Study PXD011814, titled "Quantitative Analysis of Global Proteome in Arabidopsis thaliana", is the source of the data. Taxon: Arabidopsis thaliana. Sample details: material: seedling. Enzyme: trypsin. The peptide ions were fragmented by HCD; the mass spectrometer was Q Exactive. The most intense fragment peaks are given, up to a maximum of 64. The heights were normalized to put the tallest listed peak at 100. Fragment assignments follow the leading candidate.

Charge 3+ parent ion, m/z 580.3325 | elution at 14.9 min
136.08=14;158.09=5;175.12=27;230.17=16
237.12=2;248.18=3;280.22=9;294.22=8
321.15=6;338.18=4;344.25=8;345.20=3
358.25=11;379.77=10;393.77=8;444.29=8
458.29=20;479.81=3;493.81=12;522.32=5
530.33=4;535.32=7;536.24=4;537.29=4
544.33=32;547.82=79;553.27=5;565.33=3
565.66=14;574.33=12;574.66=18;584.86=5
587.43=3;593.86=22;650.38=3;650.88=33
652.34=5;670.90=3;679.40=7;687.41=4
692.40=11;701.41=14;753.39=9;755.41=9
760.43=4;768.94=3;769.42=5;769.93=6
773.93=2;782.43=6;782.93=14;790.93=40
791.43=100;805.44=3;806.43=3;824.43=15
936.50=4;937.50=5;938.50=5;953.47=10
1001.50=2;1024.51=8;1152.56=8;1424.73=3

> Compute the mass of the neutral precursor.
Take the m/z, subtract 1.00728, multiply what remains by 3, and you get 1737.976 Da.

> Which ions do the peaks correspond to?
175.12 is y1, 338.18 is y2, 553.27 is y4, 652.34 is y5, 753.39 is y6, 824.43 is y7, 953.47 is y8, 1024.51 is y9, 1152.56 is y10, 587.43 is b1, 294.22 is b1(2+), 358.25 is b2(2+), 393.77 is b3(2+), 458.29 is b4(2+), 493.81 is b5(2+), 544.33 is b6(2+), 593.86 is b7(2+), 650.88 is b8(2+), 701.41 is b9(2+), 158.09 is y1-NH3, 321.15 is y2-NH3, 536.24 is y4-NH3, 535.32 is b6-H2O(2+), 584.86 is b7-H2O(2+), 692.40 is b9-H2O(2+), 773.93 is b10-H2O(2+), 574.33 is precursor-H2O(3+), 574.66 is precursor-NH3(3+), 136.08 is imm. Y, 230.17 is tag ion

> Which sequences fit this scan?
1. (tmt)-K(tmt)QAEATVNTYR (prob. 0.99)

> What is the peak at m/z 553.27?
Ion: y4. m/z: 553.27. Corresponds to the last 4 residues (NTYR), charge 1+.

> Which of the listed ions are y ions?
y1, y2, y4, y5, y6, y7, y8, y9 and y10.